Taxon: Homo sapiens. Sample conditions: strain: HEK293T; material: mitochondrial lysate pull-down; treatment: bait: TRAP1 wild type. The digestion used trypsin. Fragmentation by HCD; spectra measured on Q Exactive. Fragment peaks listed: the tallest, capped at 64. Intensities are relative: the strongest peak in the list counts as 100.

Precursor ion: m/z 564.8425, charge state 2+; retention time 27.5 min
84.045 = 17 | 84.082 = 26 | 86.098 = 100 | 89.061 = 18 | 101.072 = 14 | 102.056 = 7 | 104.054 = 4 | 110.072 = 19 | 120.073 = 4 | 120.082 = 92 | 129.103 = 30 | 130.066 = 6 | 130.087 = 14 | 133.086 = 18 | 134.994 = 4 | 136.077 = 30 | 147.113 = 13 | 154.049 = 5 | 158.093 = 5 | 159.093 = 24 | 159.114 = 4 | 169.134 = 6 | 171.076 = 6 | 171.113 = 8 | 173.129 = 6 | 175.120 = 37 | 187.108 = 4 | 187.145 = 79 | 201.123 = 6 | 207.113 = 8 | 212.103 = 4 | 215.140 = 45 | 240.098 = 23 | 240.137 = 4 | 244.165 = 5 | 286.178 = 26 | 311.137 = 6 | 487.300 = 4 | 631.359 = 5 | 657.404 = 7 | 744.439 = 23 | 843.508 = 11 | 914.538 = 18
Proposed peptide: TLAVSGLGVVGR - 0.99
Molecular formula: C49H89N15O15
Calculated mass: 1127.6663 Da
Share of listed intensity explained: 47%
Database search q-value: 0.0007
Protein match: DNA topoisomerase 2-alpha (TOP2A, P11388)
Protein's organism: Homo sapiens
Measured neutral mass: 1127.670 Da
Interpreted peaks:
- 86.10: immonium L/I
- 187.15: a2
- 215.14: b2
- 175.12: y1
- 286.18: b3
- 744.44: y8
- 914.54: y10
- 843.51: y9
- 171.11: int. AV
- 657.40: y7
- 158.09: y1-NH3
- 187.11: int. VS
- 487.30: y5
- 159.11: int. VS-CO